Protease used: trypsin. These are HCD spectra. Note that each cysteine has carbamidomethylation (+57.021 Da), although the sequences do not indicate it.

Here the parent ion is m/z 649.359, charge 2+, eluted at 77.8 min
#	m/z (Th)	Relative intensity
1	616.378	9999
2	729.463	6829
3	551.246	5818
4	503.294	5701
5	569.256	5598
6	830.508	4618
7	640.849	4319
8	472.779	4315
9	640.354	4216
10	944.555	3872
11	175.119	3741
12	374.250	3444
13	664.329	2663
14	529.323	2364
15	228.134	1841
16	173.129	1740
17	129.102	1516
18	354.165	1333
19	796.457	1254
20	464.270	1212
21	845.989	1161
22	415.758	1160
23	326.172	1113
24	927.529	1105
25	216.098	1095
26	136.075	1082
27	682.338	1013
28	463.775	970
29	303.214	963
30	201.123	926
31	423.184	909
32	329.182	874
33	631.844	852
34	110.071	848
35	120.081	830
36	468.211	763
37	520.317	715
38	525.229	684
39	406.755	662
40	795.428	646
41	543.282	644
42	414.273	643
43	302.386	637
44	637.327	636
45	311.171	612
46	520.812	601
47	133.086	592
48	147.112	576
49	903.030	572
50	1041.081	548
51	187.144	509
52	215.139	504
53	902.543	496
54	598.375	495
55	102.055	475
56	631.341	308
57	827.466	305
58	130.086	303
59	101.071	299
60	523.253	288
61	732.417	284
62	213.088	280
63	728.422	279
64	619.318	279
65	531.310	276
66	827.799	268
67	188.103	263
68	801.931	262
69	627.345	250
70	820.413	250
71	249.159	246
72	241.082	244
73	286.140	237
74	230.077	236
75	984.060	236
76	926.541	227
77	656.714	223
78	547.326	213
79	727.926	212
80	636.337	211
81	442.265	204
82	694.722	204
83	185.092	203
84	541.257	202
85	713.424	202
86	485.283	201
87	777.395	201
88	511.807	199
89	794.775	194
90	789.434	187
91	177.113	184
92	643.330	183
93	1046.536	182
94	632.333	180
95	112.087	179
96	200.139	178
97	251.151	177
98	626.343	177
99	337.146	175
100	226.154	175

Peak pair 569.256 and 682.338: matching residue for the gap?
A residue mass of 113.084, that of leucine or isoleucine (L/I), matches the observed gap of 113.082.

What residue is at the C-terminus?
Arginine, symbol R.

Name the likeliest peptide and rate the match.
[Gln->pyro-Glu]-QEINTLLEAKR 99%

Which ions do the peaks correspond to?
imm Q	101.071
imm E	102.055
imm R-NH3	112.087
y1	175.119
internal TL-CO	187.144
internal NT-CO	188.103
internal AK	200.139
a2	213.088
internal TL	215.139
internal NT	216.098
internal IN	228.134
b2	241.082
y2	303.214
internal INT-H2O	311.171
a3	326.172
internal INT	329.182
b3	354.165
y3	374.250
y7-H2O++	406.755
y7++	415.758
internal INTL	442.265
y8-H2O++	463.775
y8-NH3++	464.270
b4	468.211
y8++	472.779
y4-H2O	485.283
y4	503.294
y9-H2O++	520.317
y9-NH3++	520.812
y9++	529.323
b5-H2O	551.246
b5	569.256
y5	616.378
p-H2O++	640.354
p-NH3++	640.849
b6-H2O	664.329
b6	682.338
y6	729.463
b7	795.428
y7	830.508
y8-H2O	926.541
y8-NH3	927.529
y8	944.555

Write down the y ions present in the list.
y1, y2, y3, y4, y5, y6, y7, y8 and y9.

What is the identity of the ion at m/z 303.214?
The m/z 303.214 peak is y2, meaning the last 2 residues (KR), charge 1+.

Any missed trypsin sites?
The chain stayed uncut after K10, which makes 1.